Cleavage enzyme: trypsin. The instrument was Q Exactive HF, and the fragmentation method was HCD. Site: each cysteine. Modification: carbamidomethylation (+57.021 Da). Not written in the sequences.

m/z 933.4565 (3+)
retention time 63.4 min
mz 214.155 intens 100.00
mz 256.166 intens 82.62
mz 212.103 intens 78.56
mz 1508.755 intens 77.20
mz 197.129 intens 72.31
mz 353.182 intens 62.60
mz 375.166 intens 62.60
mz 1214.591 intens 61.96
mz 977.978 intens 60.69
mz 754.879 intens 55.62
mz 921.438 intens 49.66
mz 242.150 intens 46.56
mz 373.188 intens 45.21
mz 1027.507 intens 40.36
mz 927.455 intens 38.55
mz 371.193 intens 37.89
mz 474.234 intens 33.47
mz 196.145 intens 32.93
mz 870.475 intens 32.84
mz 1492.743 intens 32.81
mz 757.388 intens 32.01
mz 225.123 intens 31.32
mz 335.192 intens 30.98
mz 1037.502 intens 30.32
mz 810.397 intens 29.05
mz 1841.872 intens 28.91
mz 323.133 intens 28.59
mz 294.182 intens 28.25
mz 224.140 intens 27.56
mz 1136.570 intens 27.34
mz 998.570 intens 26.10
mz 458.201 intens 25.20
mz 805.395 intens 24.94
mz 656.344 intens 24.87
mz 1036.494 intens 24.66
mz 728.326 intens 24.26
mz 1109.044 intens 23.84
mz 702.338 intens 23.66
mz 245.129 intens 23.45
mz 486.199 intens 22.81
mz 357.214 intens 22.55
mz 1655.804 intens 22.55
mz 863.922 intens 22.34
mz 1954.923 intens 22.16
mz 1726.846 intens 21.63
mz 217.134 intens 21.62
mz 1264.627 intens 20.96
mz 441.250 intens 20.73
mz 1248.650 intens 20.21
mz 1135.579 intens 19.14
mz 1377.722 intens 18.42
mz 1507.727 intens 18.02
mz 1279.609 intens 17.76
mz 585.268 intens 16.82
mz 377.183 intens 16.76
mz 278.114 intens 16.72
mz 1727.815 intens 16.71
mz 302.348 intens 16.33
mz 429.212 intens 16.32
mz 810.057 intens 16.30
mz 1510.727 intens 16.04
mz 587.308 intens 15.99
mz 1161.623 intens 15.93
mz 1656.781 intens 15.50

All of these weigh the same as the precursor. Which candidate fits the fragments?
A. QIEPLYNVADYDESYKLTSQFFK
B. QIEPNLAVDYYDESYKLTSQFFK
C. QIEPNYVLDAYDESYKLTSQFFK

Choice C, QIEPNYVLDAYDESYKLTSQFFK. Series b and y, matched ions: 16 for A, 15 for B and 22 for C.

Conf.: 99%
Peak identities:
int. PN	212.103
a2	214.155
b2-H2O	224.140
b2-NH3	225.123
b2	242.150
int. NY	278.114
y2	294.182
b3-H2O	353.182
b3	371.193
int. PNY	375.166
int. NYV	377.183
y3	441.250
int. PNYV	474.234
y5	656.344
b6-NH3	728.326
y6	757.388
y14++	863.922
y7	870.475
y15++	921.438
p-H2O+++	927.455
y16++	977.978
y8	998.570
y17++	1027.507
y18++	1109.044
y9	1161.623
y20++	1214.591
y10	1248.650
y11	1377.722
y12	1492.743
y13	1655.804
y14	1726.846
y15	1841.872
y16	1954.923